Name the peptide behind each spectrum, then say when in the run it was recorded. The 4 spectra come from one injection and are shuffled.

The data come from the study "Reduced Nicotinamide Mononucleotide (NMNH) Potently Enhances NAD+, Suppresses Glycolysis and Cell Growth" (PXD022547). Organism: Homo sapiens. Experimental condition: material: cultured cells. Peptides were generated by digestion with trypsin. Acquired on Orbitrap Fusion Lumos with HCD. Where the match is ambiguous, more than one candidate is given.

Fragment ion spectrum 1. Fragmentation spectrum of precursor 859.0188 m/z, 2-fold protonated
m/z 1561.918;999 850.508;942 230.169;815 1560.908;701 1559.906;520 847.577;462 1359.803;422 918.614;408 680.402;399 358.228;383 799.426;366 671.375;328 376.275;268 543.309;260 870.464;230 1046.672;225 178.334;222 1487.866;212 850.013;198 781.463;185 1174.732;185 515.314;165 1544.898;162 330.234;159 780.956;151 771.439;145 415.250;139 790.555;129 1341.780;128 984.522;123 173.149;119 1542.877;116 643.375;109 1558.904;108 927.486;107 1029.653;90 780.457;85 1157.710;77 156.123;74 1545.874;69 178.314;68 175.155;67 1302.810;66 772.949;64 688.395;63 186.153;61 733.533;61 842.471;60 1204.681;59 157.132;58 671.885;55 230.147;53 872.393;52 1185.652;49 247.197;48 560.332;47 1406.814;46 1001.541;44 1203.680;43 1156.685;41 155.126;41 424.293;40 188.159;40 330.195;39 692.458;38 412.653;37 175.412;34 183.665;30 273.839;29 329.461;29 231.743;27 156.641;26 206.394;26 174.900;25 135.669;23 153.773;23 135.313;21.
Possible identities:
- [+229.1629]-QGQQQAGGK[+229.1629]K[+229.1629] (confidence 0.99)
Peak labels: 376.28 (y1 +K[+229.1629]), 733.53 (y2 +K[+229.1629]), 790.56 (y3 +G), 847.58 (y4 +G), 918.61 (y5 +A), 1046.67 (y6 +Q), 1174.73 (y7 +Q), 1359.80 (y9 +GQ), 358.23 (b1 +[+229.1629]-Q), 415.25 (b2 +G), 543.31 (b3 +Q), 799.43 (b5 +QQ), 870.46 (b6 +A), 927.49 (b7 +G), 1029.65 (y6-17), 1157.71 (y7-17), 330.23 (a1), 515.31 (a3), 842.47 (a6), 850.01 (prec-18^2+), 850.51 (prec-17^2+), 230.17 (tag ion)
Elution time: 19.7 minutes

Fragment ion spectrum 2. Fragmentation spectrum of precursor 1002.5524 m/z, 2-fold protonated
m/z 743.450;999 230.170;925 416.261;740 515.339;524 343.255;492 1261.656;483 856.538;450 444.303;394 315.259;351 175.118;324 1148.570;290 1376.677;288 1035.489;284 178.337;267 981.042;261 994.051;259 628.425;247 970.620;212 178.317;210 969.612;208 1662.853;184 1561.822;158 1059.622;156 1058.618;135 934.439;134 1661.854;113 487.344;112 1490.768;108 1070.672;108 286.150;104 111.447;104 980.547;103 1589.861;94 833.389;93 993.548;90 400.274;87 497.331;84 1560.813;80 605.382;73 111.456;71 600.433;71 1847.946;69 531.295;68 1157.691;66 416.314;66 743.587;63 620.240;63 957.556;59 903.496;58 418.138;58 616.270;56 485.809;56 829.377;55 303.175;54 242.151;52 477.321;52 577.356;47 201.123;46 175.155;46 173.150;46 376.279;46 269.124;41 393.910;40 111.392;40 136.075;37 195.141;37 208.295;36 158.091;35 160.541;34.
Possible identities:
- [+229.1629]-LTAIDILTTC[+57.0215]AADIQR (confidence 0.99)
Peak labels: 175.12 (y1 +R), 303.18 (y2 +Q), 416.26 (y3 +I), 531.30 (y4 +D), 833.39 (y7 +C[+57.0215]AA), 934.44 (y8 +T), 1035.49 (y9 +T), 1148.57 (y10 +L), 1261.66 (y11 +I), 1376.68 (y12 +D), 1560.81 (y14 +AI), 1661.85 (y15 +T), 343.26 (b1 +[+229.1629]-L), 444.30 (b2 +T), 515.34 (b3 +A), 628.43 (b4 +I), 743.45 (b5 +D), 856.54 (b6 +I), 969.61 (b7 +L), 1070.67 (b8 +T), 158.09 (y1-17), 286.15 (y2-17), 497.33 (b3-18), 315.26 (a1), 416.31 (a2), 487.34 (a3), 600.43 (a4), 993.55 (prec-18^2+), 994.05 (prec-17^2+), 242.15 (int(IQ)), 418.14 (int(C[+57.0215]AAD)), 230.17 (tag ion), 970.62 (b7 M+1), 1662.85 (y15 M+1)
Elution time: 91.5 minutes

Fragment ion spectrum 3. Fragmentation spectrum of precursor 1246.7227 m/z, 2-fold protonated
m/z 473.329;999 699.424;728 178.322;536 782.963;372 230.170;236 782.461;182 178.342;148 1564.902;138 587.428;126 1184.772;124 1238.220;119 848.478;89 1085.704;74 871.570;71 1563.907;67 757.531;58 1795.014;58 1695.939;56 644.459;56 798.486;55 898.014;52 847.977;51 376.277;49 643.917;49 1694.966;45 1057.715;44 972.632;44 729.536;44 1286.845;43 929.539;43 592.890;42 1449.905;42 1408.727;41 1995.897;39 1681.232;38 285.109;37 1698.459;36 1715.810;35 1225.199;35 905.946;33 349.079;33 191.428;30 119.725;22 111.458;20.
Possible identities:
- [+229.1629]-K[+229.1629]GINTLVTYDMVPEPK[+229.1629] (confidence 0.99)
Peak labels: 376.28 (y1 +K[+229.1629]), 473.33 (y2 +P), 699.42 (y4 +PE), 798.49 (y5 +V), 929.54 (y6 +M), 587.43 (b1 +[+229.1629]-K[+229.1629]), 644.46 (b2 +G), 757.53 (b3 +I), 871.57 (b4 +N), 972.63 (b5 +T), 1085.70 (b6 +L), 1184.77 (b7 +V), 1563.91 (b10 +TYD), 782.46 (b10^2+), 1694.97 (b11 +M), 847.98 (b11^2+), 729.54 (a3), 1057.72 (a6), 1238.22 (prec-17^2+), 230.17 (tag ion), 848.48 (b11^2+ M+1)
Elution time: 68.3 minutes

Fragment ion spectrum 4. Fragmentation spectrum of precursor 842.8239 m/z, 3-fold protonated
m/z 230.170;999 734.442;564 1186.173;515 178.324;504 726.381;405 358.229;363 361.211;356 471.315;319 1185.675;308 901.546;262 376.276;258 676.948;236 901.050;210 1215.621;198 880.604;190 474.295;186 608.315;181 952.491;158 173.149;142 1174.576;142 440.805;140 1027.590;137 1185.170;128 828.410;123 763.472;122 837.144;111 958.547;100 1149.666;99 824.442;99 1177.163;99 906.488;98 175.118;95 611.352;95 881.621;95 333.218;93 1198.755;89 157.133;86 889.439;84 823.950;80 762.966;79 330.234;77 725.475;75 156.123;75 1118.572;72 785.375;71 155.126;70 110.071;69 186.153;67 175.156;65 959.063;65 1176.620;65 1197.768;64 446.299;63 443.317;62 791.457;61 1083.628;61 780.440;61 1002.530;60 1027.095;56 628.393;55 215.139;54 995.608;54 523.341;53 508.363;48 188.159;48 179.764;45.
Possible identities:
- [+229.1629]-MLHDYIGDK[+229.1629]DFK[+229.1629]K[+229.1629] (confidence 0.99)
Peak labels: 376.28 (y1 +K[+229.1629]), 880.60 (y3 +FK[+229.1629]), 440.81 (y3^2+), 676.95 (y5^2+ +K[+229.1629]D), 762.97 (y7^2+ +GD), 901.05 (y9^2+ +YI), 1027.10 (y11^2+ +HD), 1083.63 (y12^2+ +L), 361.21 (b1 +[+229.1629]-M), 474.30 (b2 +L), 611.35 (b3 +H), 726.38 (b4 +D), 889.44 (b5 +Y), 1002.53 (b6 +I), 1174.58 (b8 +GD), 333.22 (a1), 446.30 (a2), 837.14 (prec-17^3+), 110.07 (imm H), 230.17 (tag ion), 763.47 (y7^2+ M+1), 901.55 (y9^2+ M+1)
Elution time: 51.4 minutes